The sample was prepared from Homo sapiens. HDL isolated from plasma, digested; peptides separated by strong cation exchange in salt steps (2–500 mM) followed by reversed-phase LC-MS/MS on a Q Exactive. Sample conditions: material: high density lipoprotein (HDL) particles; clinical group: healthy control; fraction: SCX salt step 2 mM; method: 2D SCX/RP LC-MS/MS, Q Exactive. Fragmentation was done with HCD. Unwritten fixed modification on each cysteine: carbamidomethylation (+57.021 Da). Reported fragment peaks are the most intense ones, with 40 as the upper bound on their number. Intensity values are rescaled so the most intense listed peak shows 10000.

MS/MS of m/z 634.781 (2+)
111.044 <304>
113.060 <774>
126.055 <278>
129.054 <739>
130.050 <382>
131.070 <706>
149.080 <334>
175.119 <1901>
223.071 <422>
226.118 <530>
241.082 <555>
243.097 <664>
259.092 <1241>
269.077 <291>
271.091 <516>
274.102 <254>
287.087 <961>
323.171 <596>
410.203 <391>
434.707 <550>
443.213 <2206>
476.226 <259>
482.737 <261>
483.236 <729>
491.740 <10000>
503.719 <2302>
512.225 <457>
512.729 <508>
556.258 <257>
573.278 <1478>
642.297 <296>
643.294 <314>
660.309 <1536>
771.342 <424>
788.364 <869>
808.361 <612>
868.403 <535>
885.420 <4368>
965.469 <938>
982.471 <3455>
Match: (ac)-DEPPQSPWDR
Conf.: very strong
Modified residues: acetylation on the N-terminus
Formula: C55H77N15O20
Source protein: Apolipoprotein A-I (APOA1, P02647)
Protein's organism: Homo sapiens
Neutral mass: 1267.547 Da
Residues the ladder does not order: W8-D9
Annotation:
111.044 <304> "unassigned"
113.060 <774> "unassigned"
126.055 <278> "unassigned"
129.054 <739> "unassigned"
130.050 <382> "a1"
131.070 <706> "unassigned"
149.080 <334> "unassigned"
175.119 <1901> "y1"
223.071 <422> "unassigned"
226.118 <530> "internal PQ"
241.082 <555> "unassigned"
243.097 <664> "unassigned"
259.092 <1241> "a2"
269.077 <291> "b2-H2O"
271.091 <516> "unassigned"
274.102 <254> "unassigned"
287.087 <961> "b2"
323.171 <596> "internal PPQ"
410.203 <391> "internal PPQS"
434.707 <550> "unassigned"
443.213 <2206> "y7++"
476.226 <259> "y3"
482.737 <261> "y8-H2O++"
483.236 <729> "unassigned"
491.740 <10000> "y8++"
503.719 <2302> "unassigned"
512.225 <457> "unassigned"
512.729 <508> "unassigned"
556.258 <257> "y9++"
573.278 <1478> "y4"
642.297 <296> "y5-H2O"
643.294 <314> "unassigned"
660.309 <1536> "y5"
771.342 <424> "y6-NH3"
788.364 <869> "y6"
808.361 <612> "unassigned"
868.403 <535> "unassigned"
885.420 <4368> "y7"
965.469 <938> "unassigned"
982.471 <3455> "y8"